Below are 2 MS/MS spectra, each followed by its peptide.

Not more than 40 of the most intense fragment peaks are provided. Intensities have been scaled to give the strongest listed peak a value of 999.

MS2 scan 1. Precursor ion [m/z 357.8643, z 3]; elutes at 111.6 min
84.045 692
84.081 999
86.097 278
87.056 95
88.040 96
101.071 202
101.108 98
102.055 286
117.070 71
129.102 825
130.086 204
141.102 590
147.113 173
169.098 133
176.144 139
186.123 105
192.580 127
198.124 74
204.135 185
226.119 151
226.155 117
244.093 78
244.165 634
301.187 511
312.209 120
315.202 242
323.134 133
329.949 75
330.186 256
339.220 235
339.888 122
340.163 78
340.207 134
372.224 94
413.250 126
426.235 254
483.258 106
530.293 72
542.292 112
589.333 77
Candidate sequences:
- KGIENSQAPK (0.98)
Error: -0.9 ppm
Matched intensity: 67%
Backbone bonds with an ion: 5 of 9
Peak annotations:
147.113: y1
244.165: y2
315.202: y3
530.293: y5
186.123: b2
542.292: b5
129.102: y1-H2O
130.086: y1-NH3
226.155: y2-H2O
426.235: y4-NH3
169.098: b2-NH3
141.102: b3-H2O²⁺
101.108: a1
84.045: imm E-H2O
84.081: imm K-NH3
86.097: imm L/I
87.056: imm N
101.071: imm Q
102.055: imm E

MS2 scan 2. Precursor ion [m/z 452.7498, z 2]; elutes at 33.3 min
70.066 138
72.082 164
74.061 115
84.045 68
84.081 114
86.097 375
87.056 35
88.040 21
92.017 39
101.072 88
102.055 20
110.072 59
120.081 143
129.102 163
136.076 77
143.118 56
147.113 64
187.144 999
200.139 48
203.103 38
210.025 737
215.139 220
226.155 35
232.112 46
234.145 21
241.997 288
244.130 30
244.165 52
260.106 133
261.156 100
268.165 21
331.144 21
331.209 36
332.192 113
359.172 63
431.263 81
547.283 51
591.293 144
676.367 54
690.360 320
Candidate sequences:
- TIVC[Carbamidomethyl]VANK (0.99)
Error: +0.3 ppm
Matched intensity: 60%
Backbone bonds with an ion: 6 of 7
Peak annotations:
147.113: y1
261.156: y2
332.192: y3
431.263: y4
591.293: y5
690.360: y6
215.139: b2
129.102: y1-H2O
244.130: y2-NH3
74.061: a1
187.144: a2
232.112: internal-VC[Carbamidomethyl]-CO
260.106: internal-VC[Carbamidomethyl]
331.144: internal-C[Carbamidomethyl]VA
72.082: imm V
84.081: imm K-NH3
86.097: imm L/I
87.056: imm N

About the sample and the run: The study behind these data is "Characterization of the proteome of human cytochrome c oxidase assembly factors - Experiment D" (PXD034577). The analysed material came from Homo sapiens. For digestion, trypsin was used. The instrument in this experiment was LTQ Orbitrap.